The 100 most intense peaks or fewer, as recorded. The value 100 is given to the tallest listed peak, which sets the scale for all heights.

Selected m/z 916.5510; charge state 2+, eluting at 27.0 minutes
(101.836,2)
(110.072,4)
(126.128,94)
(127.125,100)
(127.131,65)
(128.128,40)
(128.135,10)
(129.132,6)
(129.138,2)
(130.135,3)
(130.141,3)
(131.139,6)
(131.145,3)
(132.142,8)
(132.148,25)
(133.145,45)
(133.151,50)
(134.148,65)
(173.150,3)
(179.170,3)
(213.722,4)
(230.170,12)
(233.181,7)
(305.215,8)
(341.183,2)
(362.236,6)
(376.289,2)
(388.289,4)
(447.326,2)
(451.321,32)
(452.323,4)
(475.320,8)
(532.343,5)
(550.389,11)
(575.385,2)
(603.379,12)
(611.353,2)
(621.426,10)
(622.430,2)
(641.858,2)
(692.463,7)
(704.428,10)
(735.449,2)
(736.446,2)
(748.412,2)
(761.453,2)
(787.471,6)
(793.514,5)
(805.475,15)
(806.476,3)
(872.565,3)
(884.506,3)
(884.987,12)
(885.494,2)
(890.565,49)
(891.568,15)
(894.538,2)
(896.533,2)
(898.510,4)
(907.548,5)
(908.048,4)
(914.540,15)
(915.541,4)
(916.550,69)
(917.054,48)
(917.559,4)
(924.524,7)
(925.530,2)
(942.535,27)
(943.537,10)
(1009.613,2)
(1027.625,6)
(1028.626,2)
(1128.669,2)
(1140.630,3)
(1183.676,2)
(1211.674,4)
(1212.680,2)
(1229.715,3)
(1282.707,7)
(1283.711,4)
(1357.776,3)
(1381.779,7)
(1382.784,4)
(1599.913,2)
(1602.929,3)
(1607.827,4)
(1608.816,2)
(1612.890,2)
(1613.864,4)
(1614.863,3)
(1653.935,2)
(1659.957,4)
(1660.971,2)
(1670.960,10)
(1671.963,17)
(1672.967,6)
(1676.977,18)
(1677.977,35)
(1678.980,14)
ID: (tmtpro)-GLGATTHPTAAVK(tmtpro) - very strong, 99%
Chemical formula: C69[13C]14H140N18[15N]4O23 | Calculated monoisotopic mass: 1831.0813 Da | Error: +3.4 ppm | Explained intensity: 83% | Bonds covered: 12 of 12 | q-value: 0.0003 | Observed mass: 1831.087 Da | Order not fixed by the main ion series: none
Annotated peaks: 127.13 is reporter; 126.13 is reporter; 916.55 is parent(2+); 127.13 is reporter; 134.15 is reporter; 133.15 is reporter; 890.57 is y6; 917.05 is parent(2+) isotope; 133.15 is reporter; 128.13 is reporter; 451.32 is y1; 942.54 is b7; 132.15 is reporter; 914.54 is a7; 805.48 is b6; 891.57 is y6 isotope; 603.38 is b4; 550.39 is y2; 704.43 is b5; 621.43 is y3; 943.54 is b7 isotope; 128.14 is reporter; 132.14 is reporter; 305.22 is tag ion; 475.32 is b2; 1282.71 is b11; 692.46 is y4; 924.52 is b7-18; 1381.78 is b12; 1027.63 is y7; 787.47 is b6-18; 362.24 is b1; 131.14 is reporter; 129.13 is reporter; 532.34 is b3; 907.55 is parent-18(2+); 793.51 is y5; 452.32 is y1 isotope; 110.07 is immonium H; 908.05 is parent-18(2+) isotope; 1283.71 is b11 isotope; 917.56 is parent(2+) 2nd isotope; 1382.78 is b12 isotope; 1211.67 is b10; 915.54 is a7 isotope; 131.15 is reporter; 806.48 is b6 isotope; 130.14 is reporter; 1229.72 is y9; 130.14 is reporter; 1357.78 is y11; 1140.63 is b9; 129.14 is reporter; 925.53 is b7-18 isotope; 641.86 is b11(2+); 341.18 is int(PTAA); 1028.63 is y7 isotope; 575.39 is a4; 1128.67 is y8; 1009.61 is y7-18; 622.43 is y3 isotope; 447.33 is a2; 1183.68 is a10; 1212.68 is b10 isotope

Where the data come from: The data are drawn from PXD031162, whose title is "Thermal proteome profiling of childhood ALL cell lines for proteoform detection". In terms of species, the sample is from Homo sapiens. The sample: material: cells; health: childhood B cell precursor acute lymphoblastic leukemia; extract: soluble protein after heat treatment; fraction: 57. The proteins underwent trypsin digestion. For these measurements the instrument was Q Exactive HF and fragmentation was done by HCD.